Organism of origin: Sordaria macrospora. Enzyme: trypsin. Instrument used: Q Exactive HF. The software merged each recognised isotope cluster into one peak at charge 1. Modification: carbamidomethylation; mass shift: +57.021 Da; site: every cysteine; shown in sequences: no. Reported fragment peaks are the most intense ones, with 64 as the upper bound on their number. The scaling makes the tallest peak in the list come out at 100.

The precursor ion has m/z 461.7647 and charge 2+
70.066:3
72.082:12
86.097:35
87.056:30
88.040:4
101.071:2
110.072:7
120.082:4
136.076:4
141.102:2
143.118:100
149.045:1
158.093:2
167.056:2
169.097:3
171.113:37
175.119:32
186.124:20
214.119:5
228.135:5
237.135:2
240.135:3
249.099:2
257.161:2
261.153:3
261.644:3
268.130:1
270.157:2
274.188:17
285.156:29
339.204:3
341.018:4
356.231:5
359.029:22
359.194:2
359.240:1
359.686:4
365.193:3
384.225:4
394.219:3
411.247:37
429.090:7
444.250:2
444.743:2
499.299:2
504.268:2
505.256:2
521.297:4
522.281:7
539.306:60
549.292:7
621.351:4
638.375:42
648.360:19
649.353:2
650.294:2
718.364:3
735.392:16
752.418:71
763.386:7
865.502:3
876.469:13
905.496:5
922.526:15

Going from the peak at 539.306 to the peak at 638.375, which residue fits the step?
The two peaks differ by 99.069; this matches valine (V), residue mass 99.068.

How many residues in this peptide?
Its length is 8 residues.

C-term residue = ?
Arginine, R.

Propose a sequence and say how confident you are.
* GLNVQHVR | almost certain, 99%

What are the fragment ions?
72.082 is V immonium; 86.097 is L/I immonium; 87.056 is N immonium; 101.071 is Q immonium; 110.072 is H immonium; 143.118 is a2; 158.093 is y1-NH3; 171.113 is b2; 175.119 is y1; 186.124 is int(NV-CO); 214.119 is int(NV); 228.135 is int(LN); 237.135 is int(HV); 257.161 is a3; 261.644 is y4-NH3++; 268.130 is b3-NH3; 270.157 is y4++; 274.188 is y2; 285.156 is b3; 356.231 is a4; 365.193 is int(VQH); 384.225 is b4; 394.219 is y3-NH3; 411.247 is y3; 521.297 is y4-H2O; 522.281 is y4-NH3; 539.306 is y4; 621.351 is y5-NH3; 638.375 is y5; 735.392 is y6-NH3; 752.418 is y6; 865.502 is y7; 922.526 is parent